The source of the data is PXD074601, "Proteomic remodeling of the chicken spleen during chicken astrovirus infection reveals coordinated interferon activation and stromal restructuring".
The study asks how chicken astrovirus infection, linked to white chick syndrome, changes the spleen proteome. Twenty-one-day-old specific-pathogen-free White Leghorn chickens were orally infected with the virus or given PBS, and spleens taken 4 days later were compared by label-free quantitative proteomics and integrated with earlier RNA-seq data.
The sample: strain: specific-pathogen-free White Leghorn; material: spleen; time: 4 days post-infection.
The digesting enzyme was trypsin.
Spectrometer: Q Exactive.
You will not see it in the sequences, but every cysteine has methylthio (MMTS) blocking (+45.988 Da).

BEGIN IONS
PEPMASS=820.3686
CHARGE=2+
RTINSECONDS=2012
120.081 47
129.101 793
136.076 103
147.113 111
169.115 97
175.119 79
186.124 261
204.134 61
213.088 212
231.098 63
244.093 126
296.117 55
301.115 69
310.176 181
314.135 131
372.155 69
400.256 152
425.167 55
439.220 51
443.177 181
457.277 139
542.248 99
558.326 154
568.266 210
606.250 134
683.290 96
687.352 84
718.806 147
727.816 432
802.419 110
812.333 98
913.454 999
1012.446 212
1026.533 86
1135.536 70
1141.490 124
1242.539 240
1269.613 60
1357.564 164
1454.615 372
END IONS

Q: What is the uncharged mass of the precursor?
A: It comes to 1638.723 Da, via (m/z − 1.00728) × 2.

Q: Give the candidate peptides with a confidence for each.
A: GKPDTEVTEDEEYK
ID confidence: firm
Also possible: -

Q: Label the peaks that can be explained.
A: 129.101 [y1-H2O] | 727.816 [y12 2+] | 1454.615 [y12] | 186.124 [b2] | 1242.539 [y10] | 1012.446 [y8] | 213.088 [int(PD)] | 568.266 [y4] | 310.176 [y2] | 443.177 [int(PDTE)] | 1357.564 [y11] | 718.806 [y12-H2O 2+] | 314.135 [int(PDT)] | 1141.490 [y9] | 147.113 [y1] | 136.076 [imm. Y] | 542.248 [int(PDTEV)] | 812.333 [y6] | 683.290 [y5] | 231.098 [int(TE)] | 439.220 [y3]

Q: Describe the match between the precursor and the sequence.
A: The m/z calculates to 820.3703, so the error is -2.1 ppm.

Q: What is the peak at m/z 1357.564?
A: m/z 1357.564 corresponds to y11, i.e. the last 11 residues (DTEVTEDEEYK), charge 1+.

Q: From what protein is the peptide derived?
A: acetyl-CoA C-acetyltransferase (ACAT1, A0A8V0XE68), residues 238 to 251.

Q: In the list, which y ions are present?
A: y1, y2, y3, y4, y5, y6, y8, y9, y10, y11 and y12.